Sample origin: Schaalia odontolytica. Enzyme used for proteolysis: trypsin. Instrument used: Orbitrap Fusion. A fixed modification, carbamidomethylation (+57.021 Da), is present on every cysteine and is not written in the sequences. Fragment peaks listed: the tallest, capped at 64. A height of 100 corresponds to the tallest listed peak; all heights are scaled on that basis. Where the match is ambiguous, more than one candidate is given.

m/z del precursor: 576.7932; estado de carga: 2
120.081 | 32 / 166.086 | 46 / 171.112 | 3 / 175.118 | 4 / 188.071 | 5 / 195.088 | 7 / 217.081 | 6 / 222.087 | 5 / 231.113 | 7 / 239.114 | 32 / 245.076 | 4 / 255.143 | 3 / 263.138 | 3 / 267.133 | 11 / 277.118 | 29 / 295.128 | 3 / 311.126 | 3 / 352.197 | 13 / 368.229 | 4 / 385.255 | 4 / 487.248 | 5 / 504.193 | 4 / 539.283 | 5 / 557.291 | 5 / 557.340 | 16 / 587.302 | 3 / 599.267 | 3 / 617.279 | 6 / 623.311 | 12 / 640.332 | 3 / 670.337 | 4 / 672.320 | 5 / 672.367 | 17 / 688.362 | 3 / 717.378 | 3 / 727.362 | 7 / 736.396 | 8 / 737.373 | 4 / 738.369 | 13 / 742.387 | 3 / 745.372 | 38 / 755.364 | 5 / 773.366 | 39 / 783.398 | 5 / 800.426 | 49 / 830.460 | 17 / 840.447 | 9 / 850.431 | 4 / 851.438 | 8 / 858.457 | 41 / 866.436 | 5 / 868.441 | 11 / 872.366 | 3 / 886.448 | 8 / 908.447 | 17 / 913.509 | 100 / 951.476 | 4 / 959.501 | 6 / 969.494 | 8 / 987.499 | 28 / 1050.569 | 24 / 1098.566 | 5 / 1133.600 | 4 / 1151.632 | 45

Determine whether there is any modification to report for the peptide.
The answer is no.

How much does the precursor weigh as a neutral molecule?
Subtract 1.00728 from the m/z and multiply the result by 2: 1151.572 Da.

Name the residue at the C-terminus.
Phenylalanine, i.e. F.

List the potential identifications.
1. KISEETGIEF | near certain, 99%

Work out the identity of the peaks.
120.081 is F immonium, 166.086 is y1, 277.118 is y2-H2O, 295.128 is y2, 587.302 is b5, 670.337 is b6-H2O, 717.378 is a7, 727.362 is b7-H2O, 745.372 is b7, 830.460 is a8, 840.447 is b8-H2O, 858.457 is b8, 959.501 is a9, 969.494 is b9-H2O, 987.499 is b9

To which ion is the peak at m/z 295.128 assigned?
Identity of m/z 295.128: y2 - the last 2 residues (EF), charge 1+.

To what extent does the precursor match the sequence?
A theoretical m/z of 576.7928 puts the error at +0.7 ppm.

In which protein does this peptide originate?
Fumarate hydratase class II (fumC, A0A6N2SJI2), residues 251 to 260 (other genes whose proteins hold it: 1).